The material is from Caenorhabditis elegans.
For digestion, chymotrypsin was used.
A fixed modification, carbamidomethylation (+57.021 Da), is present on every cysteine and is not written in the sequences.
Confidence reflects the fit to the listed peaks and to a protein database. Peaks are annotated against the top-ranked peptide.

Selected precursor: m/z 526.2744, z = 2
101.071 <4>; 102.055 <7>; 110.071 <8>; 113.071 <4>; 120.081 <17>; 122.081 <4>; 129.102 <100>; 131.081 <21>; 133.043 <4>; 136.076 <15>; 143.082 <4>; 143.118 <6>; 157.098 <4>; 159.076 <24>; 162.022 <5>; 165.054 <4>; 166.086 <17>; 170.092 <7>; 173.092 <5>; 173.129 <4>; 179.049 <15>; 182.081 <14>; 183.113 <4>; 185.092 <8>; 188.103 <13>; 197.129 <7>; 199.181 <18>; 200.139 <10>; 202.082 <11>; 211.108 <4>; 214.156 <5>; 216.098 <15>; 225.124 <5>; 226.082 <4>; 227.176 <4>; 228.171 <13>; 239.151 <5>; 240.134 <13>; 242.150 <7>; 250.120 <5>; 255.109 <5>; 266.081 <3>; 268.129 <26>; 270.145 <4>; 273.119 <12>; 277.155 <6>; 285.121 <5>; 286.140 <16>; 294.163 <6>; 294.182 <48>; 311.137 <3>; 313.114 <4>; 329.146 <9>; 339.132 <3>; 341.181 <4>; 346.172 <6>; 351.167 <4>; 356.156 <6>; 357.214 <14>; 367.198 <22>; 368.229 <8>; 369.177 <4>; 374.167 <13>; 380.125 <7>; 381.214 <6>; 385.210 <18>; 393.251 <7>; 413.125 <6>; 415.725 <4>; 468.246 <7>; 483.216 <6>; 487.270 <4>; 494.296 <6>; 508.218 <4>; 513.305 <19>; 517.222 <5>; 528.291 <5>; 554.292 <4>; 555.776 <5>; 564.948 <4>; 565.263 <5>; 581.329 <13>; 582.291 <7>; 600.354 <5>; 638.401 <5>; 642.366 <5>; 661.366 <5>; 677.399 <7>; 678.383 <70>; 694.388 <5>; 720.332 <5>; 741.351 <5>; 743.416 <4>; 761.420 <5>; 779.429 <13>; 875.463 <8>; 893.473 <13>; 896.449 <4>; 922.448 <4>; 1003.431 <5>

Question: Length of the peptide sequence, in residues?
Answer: Length: 10 residues.

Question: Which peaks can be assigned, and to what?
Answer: imm F = 120.081, a2 = 131.081, b2 = 159.076, y1 = 166.086, b3-H2O = 255.109, int(TPS-H2O) = 268.129, b3 = 273.119, y2-NH3 = 277.155, int(TPS) = 286.140, y2 = 294.182, a4 = 346.172, b4-H2O = 356.156, b4 = 374.167, y7-H2O++ = 381.214, int(PSTV) = 385.210, y3 = 393.251, y4 = 494.296, int(PSTVK) = 513.305, y5 = 581.329, y6 = 678.383, y7-H2O = 761.420, y7 = 779.429, y8-H2O = 875.463, y8 = 893.473

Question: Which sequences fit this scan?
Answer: ASNTPSTVKF [confident]

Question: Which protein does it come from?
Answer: RanBP2-type domain-containing protein (npp-7, P91457), residues 590 to 599.

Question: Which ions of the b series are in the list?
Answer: b2, b3 and b4.